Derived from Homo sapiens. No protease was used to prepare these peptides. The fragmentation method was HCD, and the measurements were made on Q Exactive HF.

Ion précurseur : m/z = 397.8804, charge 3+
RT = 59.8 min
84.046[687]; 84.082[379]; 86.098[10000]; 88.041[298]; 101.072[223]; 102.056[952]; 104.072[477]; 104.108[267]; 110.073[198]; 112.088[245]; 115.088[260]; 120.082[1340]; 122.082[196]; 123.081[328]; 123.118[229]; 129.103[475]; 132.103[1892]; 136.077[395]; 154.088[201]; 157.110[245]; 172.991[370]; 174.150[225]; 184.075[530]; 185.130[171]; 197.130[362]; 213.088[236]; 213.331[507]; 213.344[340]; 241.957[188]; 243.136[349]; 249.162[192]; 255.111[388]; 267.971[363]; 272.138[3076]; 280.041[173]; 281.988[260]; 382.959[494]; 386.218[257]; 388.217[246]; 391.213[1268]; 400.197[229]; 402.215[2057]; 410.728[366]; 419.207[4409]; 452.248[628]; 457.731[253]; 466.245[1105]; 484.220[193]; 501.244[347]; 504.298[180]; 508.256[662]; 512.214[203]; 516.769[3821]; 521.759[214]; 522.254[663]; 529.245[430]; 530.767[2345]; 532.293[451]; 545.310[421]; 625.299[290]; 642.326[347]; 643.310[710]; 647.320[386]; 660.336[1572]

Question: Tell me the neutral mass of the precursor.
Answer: Multiplying (m/z − 1.00728) by 3 gives a neutral mass of 1190.619 Da.

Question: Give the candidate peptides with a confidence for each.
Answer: RDFLDRQEL - 99%

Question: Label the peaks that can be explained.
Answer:
| m/z | ion |
|---|---|
| 86.10 | imm. L/I |
| 419.21 | b3+ |
| 272.14 | b2+ |
| 530.77 | b8++ |
| 402.22 | b6++ |
| 132.10 | y1+ |
| 660.34 | y5+ |
| 120.08 | imm. F |
| 391.21 | a3+ |
| 466.25 | b7++ |
| 102.06 | imm. E |
| 643.31 | y5-NH3+ |
| 84.05 | imm. E-H2O |
| 522.25 | b8-NH3++ |
| 532.29 | b4+ |
| 529.25 | int. DRQE |
| 545.31 | y4+ |
| 255.11 | b2-NH3+ |
| 647.32 | b5+ |
| 243.14 | y2-H2O+ |
| 642.33 | y5-H2O+ |
| 88.04 | imm. D |
| 457.73 | b7-NH3++ |
| 112.09 | imm. R-NH3 |
| 400.20 | int. DRQ |
| 101.07 | imm. Q |
| 521.76 | b8-H2O++ |
| 504.30 | a4+ |

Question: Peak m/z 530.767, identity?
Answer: m/z 530.767: b8++, the first 8 residues (RDFLDRQE), charge 2+.

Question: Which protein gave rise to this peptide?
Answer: Zinc finger protein 275 (ZNF275, Q9NSD4), residues 244 to 252.